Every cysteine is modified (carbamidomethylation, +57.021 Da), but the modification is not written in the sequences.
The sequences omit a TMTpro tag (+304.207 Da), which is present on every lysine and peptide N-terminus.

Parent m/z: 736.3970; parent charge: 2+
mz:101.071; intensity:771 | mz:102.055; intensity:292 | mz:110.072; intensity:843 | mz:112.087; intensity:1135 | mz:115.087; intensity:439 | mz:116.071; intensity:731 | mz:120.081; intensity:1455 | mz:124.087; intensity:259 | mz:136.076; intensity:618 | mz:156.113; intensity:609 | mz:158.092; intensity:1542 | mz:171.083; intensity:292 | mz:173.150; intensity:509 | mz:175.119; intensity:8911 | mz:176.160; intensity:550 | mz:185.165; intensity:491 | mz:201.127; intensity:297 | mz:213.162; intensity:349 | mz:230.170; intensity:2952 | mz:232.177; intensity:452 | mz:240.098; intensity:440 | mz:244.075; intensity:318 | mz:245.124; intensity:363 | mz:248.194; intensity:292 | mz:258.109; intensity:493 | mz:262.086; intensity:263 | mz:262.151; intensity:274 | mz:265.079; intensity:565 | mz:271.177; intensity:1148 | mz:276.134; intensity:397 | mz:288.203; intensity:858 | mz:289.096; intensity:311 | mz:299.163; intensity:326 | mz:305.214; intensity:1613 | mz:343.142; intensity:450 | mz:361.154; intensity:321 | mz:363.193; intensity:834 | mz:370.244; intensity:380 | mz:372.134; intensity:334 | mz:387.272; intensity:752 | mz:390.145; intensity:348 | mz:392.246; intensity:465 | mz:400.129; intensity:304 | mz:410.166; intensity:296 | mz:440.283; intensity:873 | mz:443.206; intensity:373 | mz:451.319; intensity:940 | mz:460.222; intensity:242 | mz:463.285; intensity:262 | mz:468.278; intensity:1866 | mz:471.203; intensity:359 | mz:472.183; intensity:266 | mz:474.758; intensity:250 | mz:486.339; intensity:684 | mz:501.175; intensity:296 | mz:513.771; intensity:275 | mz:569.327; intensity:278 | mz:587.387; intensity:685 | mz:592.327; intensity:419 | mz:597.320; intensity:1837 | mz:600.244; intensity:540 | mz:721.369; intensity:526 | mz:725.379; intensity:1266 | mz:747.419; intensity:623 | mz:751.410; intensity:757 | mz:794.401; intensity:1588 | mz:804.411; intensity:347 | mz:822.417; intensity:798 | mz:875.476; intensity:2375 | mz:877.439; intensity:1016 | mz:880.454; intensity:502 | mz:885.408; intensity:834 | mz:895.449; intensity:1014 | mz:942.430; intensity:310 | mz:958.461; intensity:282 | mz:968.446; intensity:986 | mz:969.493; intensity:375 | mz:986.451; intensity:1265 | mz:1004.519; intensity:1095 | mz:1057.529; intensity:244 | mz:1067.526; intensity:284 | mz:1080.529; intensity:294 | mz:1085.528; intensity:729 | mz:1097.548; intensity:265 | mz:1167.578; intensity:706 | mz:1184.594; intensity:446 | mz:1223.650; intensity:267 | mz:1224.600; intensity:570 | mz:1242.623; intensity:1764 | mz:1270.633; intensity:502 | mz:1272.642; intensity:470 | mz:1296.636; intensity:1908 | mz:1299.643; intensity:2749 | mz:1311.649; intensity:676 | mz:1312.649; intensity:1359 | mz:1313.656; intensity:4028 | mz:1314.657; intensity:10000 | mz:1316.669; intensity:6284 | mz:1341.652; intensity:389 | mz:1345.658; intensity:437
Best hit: YEQCTVVLR
Certainty: 0.99
Other candidates: none
Elemental formula: C58[13C]7H107N15[15N]2O19S
Error: -2.1 ppm
Share of listed intensity explained: 38%
Bonds covered: 8 of 8
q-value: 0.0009
Protein: Protein adenylyltransferase SelO, mitochondrial (SELENOO, Q9BVL4)
Residues: 238-246
Explained peaks:
- y1, 175.119
- y7, 875.476
- b1, 468.278
- b2, 597.320
- whole tag, 305.214
- y1-NH3, 158.092
- b3, 725.379
- b5, 986.451
- y2-NH3, 271.177
- imm R-NH3, 112.087
- y8, 1004.519
- b5-H2O, 968.446
- a1, 440.283
- y2, 288.203
- b4, 885.408
- imm Q, 101.071
- y3, 387.272
- b6, 1085.528
- b7-NH3, 1167.578
- y5, 587.387
- y4, 486.339
- y6, 747.419
- imm Y, 136.076
- int(CTV-H2O), 343.142
- b7, 1184.594
- y3-NH3, 370.244
- int(QCT), 390.145
- int(QCT-H2O), 372.134
- int(CTV), 361.154
- imm E, 102.055
- a5, 958.461
- a2, 569.327
- a6, 1057.529
- int(CTVV), 460.222

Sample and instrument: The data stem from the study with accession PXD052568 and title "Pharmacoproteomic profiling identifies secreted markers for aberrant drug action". The sample originates from Homo sapiens. Sample details: strain: HepaRG. Protease: trypsin.